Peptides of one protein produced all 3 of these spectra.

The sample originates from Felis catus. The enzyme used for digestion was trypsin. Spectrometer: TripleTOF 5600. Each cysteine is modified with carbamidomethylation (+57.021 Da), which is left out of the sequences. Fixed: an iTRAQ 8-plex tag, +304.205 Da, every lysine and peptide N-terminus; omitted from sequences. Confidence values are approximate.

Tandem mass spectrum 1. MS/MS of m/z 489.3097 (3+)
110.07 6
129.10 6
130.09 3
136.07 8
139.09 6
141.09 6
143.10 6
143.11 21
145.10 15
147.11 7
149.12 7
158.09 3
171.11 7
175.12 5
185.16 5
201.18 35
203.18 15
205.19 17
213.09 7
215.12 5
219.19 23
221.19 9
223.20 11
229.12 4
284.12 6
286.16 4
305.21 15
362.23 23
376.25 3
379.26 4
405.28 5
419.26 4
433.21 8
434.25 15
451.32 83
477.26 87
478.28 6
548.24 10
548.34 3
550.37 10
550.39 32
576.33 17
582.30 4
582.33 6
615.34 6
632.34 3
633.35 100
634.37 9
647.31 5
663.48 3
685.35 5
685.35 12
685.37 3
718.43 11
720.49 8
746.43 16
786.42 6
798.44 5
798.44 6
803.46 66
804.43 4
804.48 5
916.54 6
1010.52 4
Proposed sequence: GDVGLGLVK
Confidence: near certain
Fragment ions:
int. GL: 171.11
cleaved tag: 305.21
b1: 362.23
y1: 451.32
b2: 477.26
a3: 548.34
y2: 550.39
b3: 576.33
b4-H2O: 615.34
b4: 633.35
a5: 718.43
y4: 720.49
b5: 746.43
b6: 803.46
b7: 916.54

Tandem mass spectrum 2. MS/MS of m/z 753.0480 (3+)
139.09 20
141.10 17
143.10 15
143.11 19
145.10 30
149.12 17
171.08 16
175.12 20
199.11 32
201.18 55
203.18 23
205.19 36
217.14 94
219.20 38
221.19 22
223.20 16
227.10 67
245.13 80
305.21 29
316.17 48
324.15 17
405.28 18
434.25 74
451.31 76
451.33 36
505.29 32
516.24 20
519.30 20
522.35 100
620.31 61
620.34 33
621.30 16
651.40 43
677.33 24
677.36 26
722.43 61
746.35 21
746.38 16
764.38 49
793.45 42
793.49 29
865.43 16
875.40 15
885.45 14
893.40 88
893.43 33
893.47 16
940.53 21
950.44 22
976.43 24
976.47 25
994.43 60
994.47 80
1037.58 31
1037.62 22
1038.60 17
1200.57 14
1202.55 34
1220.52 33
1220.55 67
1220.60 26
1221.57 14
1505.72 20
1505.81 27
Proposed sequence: EADGSETPEPFAAEAK
Confidence: near certain
Fragment ions:
cleaved tag: 305.21
int. PEP: 324.15
b1: 434.25
y1: 451.31
b2: 505.29
int. PFAAE: 516.24
y7^2+: 519.30
y2: 522.35
b3: 620.31
y3: 651.40
b4: 677.33
y4: 722.43
b5-H2O: 746.35
b5: 764.38
y5: 793.45
b6-H2O: 875.40
b6: 893.40
y6: 940.53
b7-H2O: 976.47
b7: 994.47
y7: 1037.58
b9-H2O: 1202.55
b9: 1220.55

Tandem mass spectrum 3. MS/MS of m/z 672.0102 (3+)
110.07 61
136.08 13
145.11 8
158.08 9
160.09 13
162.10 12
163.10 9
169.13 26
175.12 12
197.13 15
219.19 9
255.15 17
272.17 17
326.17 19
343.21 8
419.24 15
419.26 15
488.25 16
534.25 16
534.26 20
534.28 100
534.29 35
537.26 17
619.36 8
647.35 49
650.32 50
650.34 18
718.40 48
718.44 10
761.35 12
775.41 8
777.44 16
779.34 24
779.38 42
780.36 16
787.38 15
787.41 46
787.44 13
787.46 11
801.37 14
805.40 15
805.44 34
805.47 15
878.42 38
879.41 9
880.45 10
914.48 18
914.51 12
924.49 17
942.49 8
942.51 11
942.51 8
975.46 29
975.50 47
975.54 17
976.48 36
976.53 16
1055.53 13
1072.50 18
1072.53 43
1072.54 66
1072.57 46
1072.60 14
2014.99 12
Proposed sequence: NDIASHPPVEGSYAPR
Confidence: near certain
Fragment ions:
immonium H: 110.07
immonium Y: 136.08
int. PV-CO: 169.13
y1: 175.12
int. PV: 197.13
y2-NH3: 255.15
y2: 272.17
y3: 343.21
b1: 419.26
y9^2+: 488.25
b2: 534.28
b3: 647.35
y6: 650.32
b4: 718.40
y7-H2O: 761.35
a5: 777.44
y7: 779.38
b5-H2O: 787.44
b5: 805.44
y8: 878.42
b6-H2O: 924.49
b6: 942.49
y9: 975.50
y10-NH3: 1055.53
y10: 1072.54

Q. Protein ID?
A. Staphylococcal nuclease domain-containing protein (SND1, A0ABI7WSD9).

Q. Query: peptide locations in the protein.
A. EADGSETPEPFAAEAK (234-249), NDIASHPPVEGSYAPR (716-731), GDVGLGLVK (849-857).

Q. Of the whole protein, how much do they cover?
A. 41 of its 910 residues (5%).